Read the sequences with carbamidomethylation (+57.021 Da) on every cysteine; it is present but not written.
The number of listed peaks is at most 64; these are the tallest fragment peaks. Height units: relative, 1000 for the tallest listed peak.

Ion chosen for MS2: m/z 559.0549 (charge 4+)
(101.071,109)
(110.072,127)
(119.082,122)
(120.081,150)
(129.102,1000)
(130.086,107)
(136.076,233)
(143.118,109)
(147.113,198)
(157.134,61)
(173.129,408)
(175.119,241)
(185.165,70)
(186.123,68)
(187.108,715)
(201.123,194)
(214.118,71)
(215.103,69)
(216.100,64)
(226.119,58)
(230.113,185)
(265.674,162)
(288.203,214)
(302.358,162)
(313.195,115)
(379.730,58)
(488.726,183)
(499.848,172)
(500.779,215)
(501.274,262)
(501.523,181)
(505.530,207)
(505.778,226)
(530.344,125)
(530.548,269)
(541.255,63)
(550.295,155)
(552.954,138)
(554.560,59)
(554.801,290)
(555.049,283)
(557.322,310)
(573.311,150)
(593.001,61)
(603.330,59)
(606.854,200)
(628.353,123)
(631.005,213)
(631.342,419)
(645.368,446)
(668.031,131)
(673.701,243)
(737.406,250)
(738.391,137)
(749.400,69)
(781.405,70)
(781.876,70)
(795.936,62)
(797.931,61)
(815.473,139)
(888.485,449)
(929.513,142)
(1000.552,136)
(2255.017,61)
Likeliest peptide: DVKDGKYSQVLANGLDNKLR (confidence 0.99)
Monoisotopic mass: 2232.1862 Da; Intensity explained: 51%; Bonds covered: 14 of 19; Source protein: Small ribosomal subunit protein uS13 (RPS18, P62269); Protein positions: 89-108; Protein's organism: Homo sapiens; Neutral mass: 2232.190 Da
Annotated peaks: 101.071 (Q immonium); 136.076 (Y immonium); 175.119 (y1); 186.123 (GK internal); 187.108 (a2); 215.103 (b2); 216.100 (SQ internal); 265.674 (y4++); 288.203 (y2); 379.730 (y6++); 500.779 (y9++); 505.530 (y18++++); 505.778 (y18++++ isotope); 530.344 (y4); 554.801 (parent-NH3++++); 555.049 (parent-NH3++++ isotope); 557.322 (y10++); 606.854 (y11++); 631.005 (y17+++); 631.342 (y17+++ isotope); 645.368 (y5); 673.701 (y18+++); 795.936 (y14++); 815.473 (y7); 888.485 (y16++); 929.513 (y8); 1000.552 (y9)

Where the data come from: This sample is of Homo sapiens origin. Sample conditions: material: cultured breast cancer cells. The proteins were cleaved with trypsin. Fragmented using HCD.